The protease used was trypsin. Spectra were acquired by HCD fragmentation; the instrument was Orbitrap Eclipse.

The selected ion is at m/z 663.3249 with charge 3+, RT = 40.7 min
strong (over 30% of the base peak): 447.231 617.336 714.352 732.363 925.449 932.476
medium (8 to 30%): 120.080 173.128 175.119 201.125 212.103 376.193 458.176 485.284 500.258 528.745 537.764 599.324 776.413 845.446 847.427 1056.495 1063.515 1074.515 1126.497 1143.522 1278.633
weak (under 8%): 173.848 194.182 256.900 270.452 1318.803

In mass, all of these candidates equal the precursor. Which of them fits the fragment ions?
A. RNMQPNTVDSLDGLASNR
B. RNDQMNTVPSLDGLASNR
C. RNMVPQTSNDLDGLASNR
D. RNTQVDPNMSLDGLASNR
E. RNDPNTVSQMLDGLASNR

Answer D: RNTQVDPNMSLDGLASNR. The b and y ion matches total 10 for A, 10 for B, 9 for C, 15 for D and 7 for E.

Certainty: very high, 99%
Ions assigned:
m/z 714.352: b6
m/z 732.363: y7
m/z 617.336: y6
m/z 932.476: y9
m/z 925.449: b8
m/z 447.231: y4
m/z 845.446: y8
m/z 599.324: b5
m/z 212.103: internal-PN
m/z 500.258: b4
m/z 1143.522: b10
m/z 528.745: b9 2+
m/z 376.193: y3
m/z 173.128: internal-SL-CO
m/z 1063.515: y10
m/z 1126.497: b10-NH3
m/z 201.125: internal-SL
m/z 175.119: y1
m/z 1056.495: b9